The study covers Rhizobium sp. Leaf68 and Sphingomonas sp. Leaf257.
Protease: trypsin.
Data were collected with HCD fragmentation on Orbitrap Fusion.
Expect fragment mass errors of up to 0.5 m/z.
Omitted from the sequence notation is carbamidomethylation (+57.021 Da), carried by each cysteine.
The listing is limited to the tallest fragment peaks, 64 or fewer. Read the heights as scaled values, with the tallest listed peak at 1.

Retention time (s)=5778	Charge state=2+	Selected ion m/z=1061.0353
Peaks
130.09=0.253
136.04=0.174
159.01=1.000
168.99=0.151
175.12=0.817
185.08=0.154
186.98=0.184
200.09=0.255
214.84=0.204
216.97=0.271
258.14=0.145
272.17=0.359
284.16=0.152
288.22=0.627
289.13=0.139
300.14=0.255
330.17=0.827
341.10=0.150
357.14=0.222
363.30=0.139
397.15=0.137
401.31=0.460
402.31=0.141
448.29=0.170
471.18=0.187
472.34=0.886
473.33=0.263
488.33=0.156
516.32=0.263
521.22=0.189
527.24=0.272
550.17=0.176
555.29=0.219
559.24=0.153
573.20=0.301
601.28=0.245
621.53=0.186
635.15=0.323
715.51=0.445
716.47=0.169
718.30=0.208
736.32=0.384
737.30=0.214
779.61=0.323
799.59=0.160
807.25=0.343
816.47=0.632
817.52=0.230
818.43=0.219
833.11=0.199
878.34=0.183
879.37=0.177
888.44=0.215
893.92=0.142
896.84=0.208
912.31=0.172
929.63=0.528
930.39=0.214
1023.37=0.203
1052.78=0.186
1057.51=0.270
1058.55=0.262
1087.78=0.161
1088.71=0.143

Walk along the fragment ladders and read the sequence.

Precursor record: m/z 1061.0353 | charge 2+ | neutral mass 2120.056 Da.

y ladder, starting at 19.018 for water plus a proton, read from the C-terminus:
y1 175.12: +156.10 = R
y2 288.22: +113.10 = L/I
y3 401.31: +113.09 = L/I
y4 472.34: +71.03 = A
y5 601.28: +128.94 = E
y6 715.51: +114.23 = N
y7 816.47: +100.96 = T
y8 929.63: +113.16 = L/I
y9 1057.51: +127.88 = K/Q
Taking the last y ion from MH+ leaves 1063.55 = an open gap

b series from the N-terminal end, starting value H+ (1.007):
b2 216.97: +215.96 = maybe D + T, or E + S; order not shown
b3 330.17: +113.20 = L/I
b4 516.32: +186.15 = W
b5 573.20: +56.88 = G
b6 736.32: +163.12 = Y
b7 807.25: +70.93 = A
b8 878.34: +71.09 = A

Given the precursor mass, the b ion at 878.34 and the y ion at 1057.51 break bonds that are 186.22 apart: maybe W, or A + D, or E + G, or S + V; order not shown

The steps fix [215.96]LWGYAA[186.22](K/Q)LTNEALLR, where a mass stands for residues that they leave open. Mass does not tell L from I, so L stands for either.

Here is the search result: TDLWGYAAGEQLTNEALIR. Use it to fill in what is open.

Gap 215.96 -> TD (216.075)
Gap 186.22 -> GE (186.064)
The peptide's calculated mass is 2120.054 Da.

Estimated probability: 99%
What each peak is: 136.04 (immonium Y), 159.01 (immonium W), 175.12 (y1), 216.97 (b2), 288.22 (y2), 330.17 (b3), 401.31 (y3), 402.31 (y3 M+1), 472.34 (y4), 473.33 (y4 M+1), 488.33 (a4), 516.32 (b4), 555.29 (b5-H2O), 573.20 (b5), 601.28 (y5), 715.51 (y6), 716.47 (y6 M+1), 718.30 (b6-H2O), 736.32 (b6), 737.30 (b6 M+1), 807.25 (b7), 816.47 (y7), 817.52 (y7 M+1), 878.34 (b8), 929.63 (y8), 1057.51 (y9)